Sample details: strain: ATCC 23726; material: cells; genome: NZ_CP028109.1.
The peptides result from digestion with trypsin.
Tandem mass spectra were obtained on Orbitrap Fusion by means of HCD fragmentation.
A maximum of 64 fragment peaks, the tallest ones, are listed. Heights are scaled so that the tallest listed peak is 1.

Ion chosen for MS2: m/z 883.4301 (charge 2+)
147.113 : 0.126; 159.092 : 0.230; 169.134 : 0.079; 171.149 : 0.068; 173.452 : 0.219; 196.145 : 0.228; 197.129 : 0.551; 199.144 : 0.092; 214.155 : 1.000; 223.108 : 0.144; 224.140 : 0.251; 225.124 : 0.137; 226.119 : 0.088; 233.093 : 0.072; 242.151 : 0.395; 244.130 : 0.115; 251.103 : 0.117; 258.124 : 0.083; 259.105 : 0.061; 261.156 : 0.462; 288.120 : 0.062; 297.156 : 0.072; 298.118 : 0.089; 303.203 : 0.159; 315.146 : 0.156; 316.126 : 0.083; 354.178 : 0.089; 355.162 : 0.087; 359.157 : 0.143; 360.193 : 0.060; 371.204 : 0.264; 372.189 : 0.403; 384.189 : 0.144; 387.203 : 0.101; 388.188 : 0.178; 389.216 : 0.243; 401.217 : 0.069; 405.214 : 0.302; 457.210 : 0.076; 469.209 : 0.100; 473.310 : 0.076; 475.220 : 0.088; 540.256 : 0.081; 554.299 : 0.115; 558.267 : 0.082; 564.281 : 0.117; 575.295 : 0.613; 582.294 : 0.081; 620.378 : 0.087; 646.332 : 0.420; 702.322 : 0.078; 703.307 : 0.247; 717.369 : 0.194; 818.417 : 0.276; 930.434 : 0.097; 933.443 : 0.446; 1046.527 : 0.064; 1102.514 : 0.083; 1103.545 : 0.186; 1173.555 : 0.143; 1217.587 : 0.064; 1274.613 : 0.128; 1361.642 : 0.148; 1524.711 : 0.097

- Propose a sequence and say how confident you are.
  {"QLYSGNGIDTAAWQNK": "99%"}

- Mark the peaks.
  147.113 [y1]; 159.092 [immonium W]; 214.155 [a2]; 223.108 [int. YS-CO]; 224.140 [b2-H2O]; 225.124 [b2-NH3]; 233.093 [int. YS-H2O]; 242.151 [b2]; 244.130 [y2-NH3]; 251.103 [int. YS]; 258.124 [int. AW]; 259.105 [int. SGN]; 261.156 [y2]; 288.120 [int. DTA]; 315.146 [int. WQ]; 316.126 [int. SGNG]; 359.157 [int. DTAA]; 371.204 [y3-H2O]; 372.189 [y3-NH3]; 387.203 [b3-H2O]; 388.188 [b3-NH3]; 389.216 [y3]; 405.214 [b3]; 475.220 [b4-NH3]; 558.267 [y4-NH3]; 575.295 [y4]; 646.332 [y5]; 702.322 [b7-H2O]; 703.307 [b7-NH3]; 717.369 [y6]; 818.417 [y7]; 930.434 [b9-H2O]; 933.443 [y8]; 1046.527 [y9]; 1102.514 [b11-H2O]; 1103.545 [y10]; 1173.555 [b12-H2O]; 1217.587 [y11]; 1274.613 [y12]; 1361.642 [y13]; 1524.711 [y14]

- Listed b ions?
  b2 and b3.